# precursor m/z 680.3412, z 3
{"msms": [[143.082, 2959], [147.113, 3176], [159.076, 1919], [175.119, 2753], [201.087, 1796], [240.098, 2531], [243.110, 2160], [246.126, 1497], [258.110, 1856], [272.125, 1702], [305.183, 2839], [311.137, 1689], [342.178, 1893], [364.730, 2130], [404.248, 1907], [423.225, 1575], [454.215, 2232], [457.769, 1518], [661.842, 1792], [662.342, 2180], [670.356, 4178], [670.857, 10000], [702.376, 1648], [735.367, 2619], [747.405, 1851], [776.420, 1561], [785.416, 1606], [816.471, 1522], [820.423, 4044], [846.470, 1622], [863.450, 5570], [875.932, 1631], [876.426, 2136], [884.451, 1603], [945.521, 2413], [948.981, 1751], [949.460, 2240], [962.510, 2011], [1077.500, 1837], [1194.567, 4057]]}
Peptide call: AAEQAVFKCEVSDEKVTGK
Confidence: high, 99%
Modifications: none
Mass error: -1.1 ppm
Protein match: Myosin-binding protein C, fast-type (Mybpc2, Q5XKE0)
Residues: 447-465
Protein's organism: Mus musculus
Order taken from the database: A5-V6, C9-E10, D13-K15, T17-G18
Peak labels: 147.113 y1, 305.183 y3, 404.248 y4, 776.420 y7, 863.450 y8, 962.510 y9, 1194.567 y11, 661.842 y12++, 735.367 y13++, 820.423 y15++, 884.451 y16++, 948.981 y17++, 143.082 b2, 272.125 b3, 423.225 b8++, 1077.500 b10, 875.932 y16-NH3++, 159.076 TG internal, 201.087 AE internal, 240.098 EQ-H2O internal, 258.110 EQ internal, 662.342 y12++ 13C, 876.426 y16-NH3++ 13C

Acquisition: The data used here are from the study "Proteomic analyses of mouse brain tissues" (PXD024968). organism=Mus musculus. Protease for the digest: trypsin. Instrument and fragmentation method: Q Exactive HF, HCD.